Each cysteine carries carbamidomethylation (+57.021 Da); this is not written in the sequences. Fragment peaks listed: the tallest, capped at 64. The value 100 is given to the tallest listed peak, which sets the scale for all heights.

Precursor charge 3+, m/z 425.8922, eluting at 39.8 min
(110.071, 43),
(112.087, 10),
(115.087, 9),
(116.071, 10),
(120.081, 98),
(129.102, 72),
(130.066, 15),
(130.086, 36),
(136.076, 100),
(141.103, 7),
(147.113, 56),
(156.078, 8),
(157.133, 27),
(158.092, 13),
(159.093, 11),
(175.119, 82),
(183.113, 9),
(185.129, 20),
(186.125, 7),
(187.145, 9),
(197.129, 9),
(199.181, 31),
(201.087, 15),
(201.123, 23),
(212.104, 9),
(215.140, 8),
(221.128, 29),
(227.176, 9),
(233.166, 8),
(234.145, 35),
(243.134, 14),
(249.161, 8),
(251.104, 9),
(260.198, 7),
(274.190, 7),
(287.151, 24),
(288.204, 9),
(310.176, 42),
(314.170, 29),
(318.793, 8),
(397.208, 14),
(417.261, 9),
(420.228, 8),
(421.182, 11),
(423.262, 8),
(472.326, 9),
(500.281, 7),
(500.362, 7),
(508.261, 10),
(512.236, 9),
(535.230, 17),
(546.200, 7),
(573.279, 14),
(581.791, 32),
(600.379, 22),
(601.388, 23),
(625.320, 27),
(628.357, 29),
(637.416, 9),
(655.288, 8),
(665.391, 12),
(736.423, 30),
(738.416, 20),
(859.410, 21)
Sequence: LFRPNLNMDR, 0.99
Mods: none
Chemical formula: C55H90N18O15S
Bond coverage: 7 of 9
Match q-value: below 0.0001
Protein: Branched-chain-amino-acid aminotransferase (BCAT1, A0A5F9CJ60)
Protein's organism: Oryctolagus cuniculus
Neutral mass: 1274.655 Da
Residues whose order the peaks leave open: P4-N5, M8-D9
Peak annotations: 175.119 y1; 421.182 y3; 535.230 y4; 859.410 y7; 508.261 y8^2; 581.791 y9^2; 417.261 b3; 628.357 b5; 158.092 y1-17; 573.279 y9-17^2; 233.166 a2; 112.087 immonium R-17; 120.081 immonium F

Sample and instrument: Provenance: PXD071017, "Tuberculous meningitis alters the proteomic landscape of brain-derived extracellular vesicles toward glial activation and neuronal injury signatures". The material is from Oryctolagus cuniculus. The sample: material: brain-derived extracellular vesicles. Proteins were digested with trypsin. The instrument used was Orbitrap Exploris 240.